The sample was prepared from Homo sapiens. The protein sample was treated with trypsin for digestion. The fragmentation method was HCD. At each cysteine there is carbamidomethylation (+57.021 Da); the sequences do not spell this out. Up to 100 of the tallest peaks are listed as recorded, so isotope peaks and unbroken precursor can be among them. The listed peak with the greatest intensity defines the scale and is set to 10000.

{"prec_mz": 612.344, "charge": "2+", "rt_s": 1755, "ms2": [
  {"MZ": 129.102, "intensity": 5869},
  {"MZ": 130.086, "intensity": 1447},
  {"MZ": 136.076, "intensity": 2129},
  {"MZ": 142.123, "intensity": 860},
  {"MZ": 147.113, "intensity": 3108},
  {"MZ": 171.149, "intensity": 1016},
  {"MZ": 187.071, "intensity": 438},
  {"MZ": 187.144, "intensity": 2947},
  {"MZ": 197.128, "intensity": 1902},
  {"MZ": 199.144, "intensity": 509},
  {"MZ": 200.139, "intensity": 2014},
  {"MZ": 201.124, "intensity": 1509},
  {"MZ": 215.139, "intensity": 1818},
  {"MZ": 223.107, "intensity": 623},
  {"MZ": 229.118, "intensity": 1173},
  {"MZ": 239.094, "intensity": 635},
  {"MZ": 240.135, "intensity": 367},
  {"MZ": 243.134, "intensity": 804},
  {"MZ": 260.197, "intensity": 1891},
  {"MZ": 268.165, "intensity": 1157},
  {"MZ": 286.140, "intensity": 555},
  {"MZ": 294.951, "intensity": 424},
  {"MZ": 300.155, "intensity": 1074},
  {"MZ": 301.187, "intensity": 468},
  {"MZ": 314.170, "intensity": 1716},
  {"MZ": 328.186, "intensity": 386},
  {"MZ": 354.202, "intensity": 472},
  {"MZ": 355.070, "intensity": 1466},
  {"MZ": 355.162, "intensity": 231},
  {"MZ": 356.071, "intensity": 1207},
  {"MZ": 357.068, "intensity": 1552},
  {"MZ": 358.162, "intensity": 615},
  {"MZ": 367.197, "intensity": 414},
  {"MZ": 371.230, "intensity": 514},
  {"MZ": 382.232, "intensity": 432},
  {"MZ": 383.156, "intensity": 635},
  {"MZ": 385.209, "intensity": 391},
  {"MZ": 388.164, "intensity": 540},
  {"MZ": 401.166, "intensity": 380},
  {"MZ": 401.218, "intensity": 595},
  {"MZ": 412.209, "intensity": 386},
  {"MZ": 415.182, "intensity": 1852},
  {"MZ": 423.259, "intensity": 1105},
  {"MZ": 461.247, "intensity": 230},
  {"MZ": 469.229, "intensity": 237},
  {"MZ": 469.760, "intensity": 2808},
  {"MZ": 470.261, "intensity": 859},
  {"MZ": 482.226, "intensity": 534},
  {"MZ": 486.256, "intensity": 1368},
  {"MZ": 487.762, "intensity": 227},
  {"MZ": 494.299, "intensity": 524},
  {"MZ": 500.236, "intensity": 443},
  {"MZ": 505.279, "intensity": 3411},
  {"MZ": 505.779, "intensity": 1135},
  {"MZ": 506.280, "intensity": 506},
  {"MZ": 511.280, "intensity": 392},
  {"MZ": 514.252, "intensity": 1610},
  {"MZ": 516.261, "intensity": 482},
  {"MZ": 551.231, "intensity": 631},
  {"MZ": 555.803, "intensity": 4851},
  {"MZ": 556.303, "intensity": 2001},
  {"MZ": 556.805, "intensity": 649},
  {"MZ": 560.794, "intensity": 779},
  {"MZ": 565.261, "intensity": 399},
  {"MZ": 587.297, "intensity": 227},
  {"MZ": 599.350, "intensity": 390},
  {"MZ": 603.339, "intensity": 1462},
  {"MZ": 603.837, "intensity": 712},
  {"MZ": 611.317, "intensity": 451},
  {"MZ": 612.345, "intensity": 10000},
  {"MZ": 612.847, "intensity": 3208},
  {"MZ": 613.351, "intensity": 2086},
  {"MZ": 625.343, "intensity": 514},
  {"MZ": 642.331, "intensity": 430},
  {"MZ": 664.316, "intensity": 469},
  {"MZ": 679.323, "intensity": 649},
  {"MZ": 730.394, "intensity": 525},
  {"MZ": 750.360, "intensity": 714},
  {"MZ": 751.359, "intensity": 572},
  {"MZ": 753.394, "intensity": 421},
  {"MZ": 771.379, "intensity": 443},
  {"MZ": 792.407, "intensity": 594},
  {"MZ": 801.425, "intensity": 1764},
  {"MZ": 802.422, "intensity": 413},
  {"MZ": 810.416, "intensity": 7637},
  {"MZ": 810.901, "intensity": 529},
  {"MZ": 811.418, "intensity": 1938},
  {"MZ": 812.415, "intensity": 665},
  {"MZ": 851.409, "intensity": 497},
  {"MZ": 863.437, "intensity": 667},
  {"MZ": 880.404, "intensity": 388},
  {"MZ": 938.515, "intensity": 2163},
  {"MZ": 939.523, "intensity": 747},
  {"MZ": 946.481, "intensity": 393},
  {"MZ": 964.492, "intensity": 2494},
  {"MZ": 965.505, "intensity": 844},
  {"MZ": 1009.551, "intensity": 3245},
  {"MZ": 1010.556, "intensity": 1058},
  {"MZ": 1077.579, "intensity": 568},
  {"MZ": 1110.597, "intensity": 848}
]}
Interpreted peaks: 147.11 is y1, 260.20 is y2, 423.26 is y3, 494.30 is y4, 625.34 is y5, 753.39 is y6, 810.42 is y7, 938.52 is y8, 469.76 is y8 2+, 1009.55 is y9, 505.28 is y9 2+, 1110.60 is y10, 555.80 is y10 2+, 215.14 is b2, 599.35 is b6, 730.39 is b7, 801.43 is b8, 401.22 is b8 2+, 964.49 is b9, 1077.58 is b10, 129.10 is y1-H2O, 130.09 is y1-NH3, 461.25 is y8-NH3 2+, 197.13 is b2-H2O, 268.17 is b3-H2O, 946.48 is b9-H2O, 187.14 is a2, 603.34 is p-H2O 2+, 612.35 is p 2+, 200.14 is int AK, 301.19 is int TAK, 388.16 is int GQMA, 136.08 is imm(Y), 470.26 is y8 2+ isotope, 505.78 is y9 2+ isotope, 506.28 is y9 2+ 2nd isotope, 556.30 is y10 2+ isotope, 556.81 is y10 2+ 2nd isotope, 603.84 is p-H2O 2+ isotope, 612.85 is p 2+ isotope, 613.35 is p 2+ 2nd isotope, 802.42 is b8 isotope, 811.42 is y7 isotope, 812.42 is y7 2nd isotope, 939.52 is y8 isotope, 1010.56 is y9 isotope
Peptide call: ITAKGQMAYIK
Assignment confidence: very high
From protein: Adaptin ear-binding coat-associated protein 2 (NECAP2, Q9NVZ3)
Taxon: Homo sapiens
Measured neutral mass: 1222.673 Da
Order not shown by the fragments: none